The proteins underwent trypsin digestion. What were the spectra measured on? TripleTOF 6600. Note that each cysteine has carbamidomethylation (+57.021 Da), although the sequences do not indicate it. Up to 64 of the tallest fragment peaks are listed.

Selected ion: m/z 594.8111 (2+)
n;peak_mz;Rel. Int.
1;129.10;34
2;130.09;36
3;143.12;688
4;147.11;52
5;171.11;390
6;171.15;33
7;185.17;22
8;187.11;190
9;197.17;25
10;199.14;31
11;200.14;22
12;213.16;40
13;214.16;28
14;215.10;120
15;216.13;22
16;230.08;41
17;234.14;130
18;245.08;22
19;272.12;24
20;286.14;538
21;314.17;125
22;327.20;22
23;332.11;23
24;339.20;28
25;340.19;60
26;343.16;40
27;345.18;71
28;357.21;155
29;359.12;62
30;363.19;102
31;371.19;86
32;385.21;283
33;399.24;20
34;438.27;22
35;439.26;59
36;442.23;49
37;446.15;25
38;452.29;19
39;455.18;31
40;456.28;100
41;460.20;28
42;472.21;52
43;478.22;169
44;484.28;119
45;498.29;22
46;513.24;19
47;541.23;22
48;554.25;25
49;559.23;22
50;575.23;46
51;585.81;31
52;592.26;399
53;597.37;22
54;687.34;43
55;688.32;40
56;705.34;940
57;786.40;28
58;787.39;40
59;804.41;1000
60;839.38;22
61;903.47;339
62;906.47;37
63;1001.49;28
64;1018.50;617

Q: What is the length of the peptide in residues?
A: 11 residues in total.

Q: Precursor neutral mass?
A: Subtract 1.00728 from the m/z and multiply the result by 2: 1187.608 Da.

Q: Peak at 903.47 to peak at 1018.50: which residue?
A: The gap equals 115.03 and corresponds to aspartate (D), which has a residue mass of 115.03.

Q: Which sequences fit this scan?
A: GIDVVLNDESK
Posterior probability: 99%

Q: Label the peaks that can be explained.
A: 147.11 -> y1, 234.14 -> y2, 363.19 -> y3, 478.22 -> y4, 592.26 -> y5, 705.34 -> y6, 804.41 -> y7, 903.47 -> y8, 1018.50 -> y9, 171.11 -> b2, 286.14 -> b3, 385.21 -> b4, 484.28 -> b5, 597.37 -> b6, 129.10 -> y1-H2O, 130.09 -> y1-NH3, 216.13 -> y2-H2O, 345.18 -> y3-H2O, 460.20 -> y4-H2O, 575.23 -> y5-NH3, 687.34 -> y6-H2O, 688.32 -> y6-NH3, 786.40 -> y7-H2O, 787.39 -> y7-NH3, 1001.49 -> y9-NH3, 143.12 -> a2, 357.21 -> a4, 456.28 -> a5, 585.81 -> parent-H2O++, 171.15 -> internal-VV-CO, 185.17 -> internal-VL-CO, 187.11 -> internal-DV-CO, 199.14 -> internal-VV, 213.16 -> internal-VL, 215.10 -> internal-DV, 230.08 -> internal-ND, 314.17 -> internal-DVV, 327.20 -> internal-VLN, 332.11 -> internal-DES, 343.16 -> internal-LND, 359.12 -> internal-NDE, 442.23 -> internal-VLND, 446.15 -> internal-NDES, 472.21 -> internal-LNDE

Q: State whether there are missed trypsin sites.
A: There are none.

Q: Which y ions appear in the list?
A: y1, y2, y3, y4, y5, y6, y7, y8 and y9.

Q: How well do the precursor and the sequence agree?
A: That is an error of +3.6 ppm, since the calculated m/z is 594.8090.